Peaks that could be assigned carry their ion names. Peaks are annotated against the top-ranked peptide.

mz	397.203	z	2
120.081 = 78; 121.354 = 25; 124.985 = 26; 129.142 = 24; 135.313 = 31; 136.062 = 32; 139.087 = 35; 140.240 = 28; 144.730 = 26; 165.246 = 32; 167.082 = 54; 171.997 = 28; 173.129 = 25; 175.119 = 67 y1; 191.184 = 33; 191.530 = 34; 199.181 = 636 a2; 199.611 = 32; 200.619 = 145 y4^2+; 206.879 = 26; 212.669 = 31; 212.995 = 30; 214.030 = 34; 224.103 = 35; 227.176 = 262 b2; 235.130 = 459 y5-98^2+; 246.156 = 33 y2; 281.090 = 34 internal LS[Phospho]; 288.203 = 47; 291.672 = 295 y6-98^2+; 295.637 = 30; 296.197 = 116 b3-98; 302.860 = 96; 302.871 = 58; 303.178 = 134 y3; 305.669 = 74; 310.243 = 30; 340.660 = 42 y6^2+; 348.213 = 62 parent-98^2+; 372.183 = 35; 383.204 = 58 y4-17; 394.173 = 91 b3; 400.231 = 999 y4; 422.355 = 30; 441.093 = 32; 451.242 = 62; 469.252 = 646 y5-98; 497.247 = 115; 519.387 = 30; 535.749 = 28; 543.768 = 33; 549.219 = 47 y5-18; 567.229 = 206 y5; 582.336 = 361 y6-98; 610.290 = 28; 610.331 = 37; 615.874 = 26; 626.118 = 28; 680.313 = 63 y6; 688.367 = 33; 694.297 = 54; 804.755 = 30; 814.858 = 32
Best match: LLS[Phospho]PGAR
Estimated confidence: 99%
Could also be: none found
PTMs: phosphorylation on S3
Elemental formula: C31H57N10O12P
Share of listed intensity explained: 74%
Backbone bonds with an ion: 6 of 6
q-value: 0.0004
Protein match: Catechol O-methyltransferase (COMT, P21964)
Measured neutral mass: 792.391 Da
Residues whose order the peaks leave open: none

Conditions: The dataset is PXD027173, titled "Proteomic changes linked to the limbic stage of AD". Organism(s): Homo sapiens. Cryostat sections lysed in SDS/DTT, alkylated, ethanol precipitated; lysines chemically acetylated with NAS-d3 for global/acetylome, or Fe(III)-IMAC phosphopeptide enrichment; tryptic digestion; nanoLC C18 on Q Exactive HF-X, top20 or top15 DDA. Protein digestion was performed with trypsin. Peptide fragmentation: HCD.